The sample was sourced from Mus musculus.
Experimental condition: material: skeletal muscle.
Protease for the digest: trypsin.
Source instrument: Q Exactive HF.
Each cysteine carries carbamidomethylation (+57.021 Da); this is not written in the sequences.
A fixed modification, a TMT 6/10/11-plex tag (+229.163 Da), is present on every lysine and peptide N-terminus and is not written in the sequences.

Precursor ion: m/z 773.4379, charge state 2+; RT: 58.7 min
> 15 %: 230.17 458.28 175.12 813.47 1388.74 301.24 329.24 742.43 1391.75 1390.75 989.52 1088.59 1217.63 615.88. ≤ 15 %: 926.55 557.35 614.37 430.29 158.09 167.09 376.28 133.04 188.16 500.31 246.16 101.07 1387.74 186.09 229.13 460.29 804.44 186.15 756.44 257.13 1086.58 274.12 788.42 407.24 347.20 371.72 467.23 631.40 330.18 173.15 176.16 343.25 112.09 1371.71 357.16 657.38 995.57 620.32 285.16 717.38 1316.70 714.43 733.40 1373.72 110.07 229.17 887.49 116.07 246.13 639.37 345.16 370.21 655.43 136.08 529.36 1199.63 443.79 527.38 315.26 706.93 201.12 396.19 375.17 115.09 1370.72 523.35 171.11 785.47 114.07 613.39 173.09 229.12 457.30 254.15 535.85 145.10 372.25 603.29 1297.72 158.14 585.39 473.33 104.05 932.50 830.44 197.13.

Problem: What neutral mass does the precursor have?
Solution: Multiplying (m/z − 1.00728) by 2 gives a neutral mass of 1544.861 Da.

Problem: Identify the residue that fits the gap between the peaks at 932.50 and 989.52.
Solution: A difference of 57.02 is observed; it matches glycine (G), residue mass 57.02.

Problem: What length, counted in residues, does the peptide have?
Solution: The peptide is 12 residues long.

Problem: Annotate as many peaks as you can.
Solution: 101.07 [imm(Q)] | 112.09 [imm(R-NH3)] | 133.04 [imm(C(cam))] | 145.10 [TA-CO internal] | 158.09 [y(1)-NH3] | 173.09 [TA internal] | 175.12 [y(1)] | 186.09 [GQ internal] | 201.12 [EV-CO internal] | 229.12 [EV internal] | 229.13 [y(2)-NH3] | 230.17 [cleaved tag] | 246.13 [LC-CO internal] | 246.16 [y(2)] | 257.13 [GQA internal] | 274.12 [LC internal] | 285.16 [VGQ internal] | 301.24 [a(1)] | 329.24 [b(1)] | 330.18 [y(3)-NH3] | 345.16 [ALC internal] | 347.20 [y(3)] | 357.16 [CLT-H2O internal] | 370.21 [GQAL internal] | 375.17 [CLT internal] | 430.29 [a(2)] | 458.28 [b(2)] | 460.29 [y(4)] | 529.36 [a(3)] | 557.35 [b(3)] | 603.29 [y(5)-NH3] | 614.37 [b(4)] | 620.32 [y(5)] | 714.43 [a(5)] | 733.40 [y(6)] | 742.43 [b(5)] | 785.47 [a(6)] | 804.44 [y(7)] | 813.47 [b(6)] | 926.55 [b(7)] | 932.50 [y(8)] | 989.52 [y(9)] | 1086.58 [b(8)] | 1088.59 [y(10)] | 1199.63 [y(11)-H2O] | 1217.63 [y(11)]

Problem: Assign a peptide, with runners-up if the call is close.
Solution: VEVGQALCLTAR
Confidence in the match: 0.99
Close rivals: none

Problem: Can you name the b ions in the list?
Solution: b1, b2, b3, b4, b5, b6, b7 and b8.

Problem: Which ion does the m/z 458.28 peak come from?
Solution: That peak, m/z 458.28, is b(2): the first 2 residues (VE), charge 1+.

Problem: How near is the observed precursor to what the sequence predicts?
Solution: Theoretical m/z = 773.4347, thus error = +4.2 ppm.